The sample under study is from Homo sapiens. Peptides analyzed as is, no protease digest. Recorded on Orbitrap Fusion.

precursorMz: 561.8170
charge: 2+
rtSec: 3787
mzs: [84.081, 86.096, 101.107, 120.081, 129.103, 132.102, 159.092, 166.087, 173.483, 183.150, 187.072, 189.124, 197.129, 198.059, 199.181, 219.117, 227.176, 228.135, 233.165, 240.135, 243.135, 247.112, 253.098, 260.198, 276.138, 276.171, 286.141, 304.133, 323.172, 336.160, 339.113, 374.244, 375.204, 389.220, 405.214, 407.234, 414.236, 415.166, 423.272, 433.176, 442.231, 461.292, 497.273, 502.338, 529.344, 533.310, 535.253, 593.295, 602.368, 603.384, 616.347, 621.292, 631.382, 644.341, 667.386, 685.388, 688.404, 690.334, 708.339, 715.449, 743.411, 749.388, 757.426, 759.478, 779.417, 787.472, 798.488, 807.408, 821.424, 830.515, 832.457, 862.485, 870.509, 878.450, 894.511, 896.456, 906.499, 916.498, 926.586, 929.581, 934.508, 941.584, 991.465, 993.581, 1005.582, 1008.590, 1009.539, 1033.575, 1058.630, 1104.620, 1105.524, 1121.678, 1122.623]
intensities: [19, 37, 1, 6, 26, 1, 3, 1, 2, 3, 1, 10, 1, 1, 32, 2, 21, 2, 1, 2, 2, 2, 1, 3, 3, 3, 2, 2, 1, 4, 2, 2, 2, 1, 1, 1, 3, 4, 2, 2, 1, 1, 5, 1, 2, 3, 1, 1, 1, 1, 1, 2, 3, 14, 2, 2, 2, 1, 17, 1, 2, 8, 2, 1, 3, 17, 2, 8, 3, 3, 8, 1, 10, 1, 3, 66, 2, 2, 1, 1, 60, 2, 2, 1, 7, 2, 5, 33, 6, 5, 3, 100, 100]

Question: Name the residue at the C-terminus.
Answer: A, that is, alanine.

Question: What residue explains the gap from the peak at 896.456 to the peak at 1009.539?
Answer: Observed 113.083, residue mass 113.084, matched to leucine or isoleucine (L/I).

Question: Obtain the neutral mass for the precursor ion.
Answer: Computed: 1121.619 Da. Method: (m/z − 1.00728) × 2.

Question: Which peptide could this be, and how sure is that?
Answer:
1) LLFKEGVM(+15.99)VA: 99%

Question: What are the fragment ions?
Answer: Imm-K-NH3 84.081, Imm-L/I 86.096, Imm-K 101.107, Imm-F 120.081, internal EG 187.072, y2+ 189.124, a2+ 199.181, internal VM(+15.99)-CO 219.117, b2+ 227.176, internal VM(+15.99) 247.112, internal FK 276.171, internal EGV 286.141, internal GVM(+15.99) 304.133, y3+ 336.160, b3+ 374.244, internal FKE 405.214, internal KEGV 414.236, internal EGVM(+15.99) 433.176, b4+ 502.338, a5+ 603.384, y6+ 621.292, b5+ 631.382, y7-CH4SO+ 685.388, b6+ 688.404, y7+ 749.388, a7+ 759.478, b7+ 787.472, y8-CH4SO+ 832.457, b8-CH4SO+ 870.509, y8-H2O+ 878.450, y8+ 896.456, b8-H2O+ 916.498, b8+ 934.508, a9+ 1005.582, y9+ 1009.539, b9+ 1033.575, parent+ 1122.623

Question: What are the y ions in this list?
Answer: y2, y3, y6, y7, y8 and y9.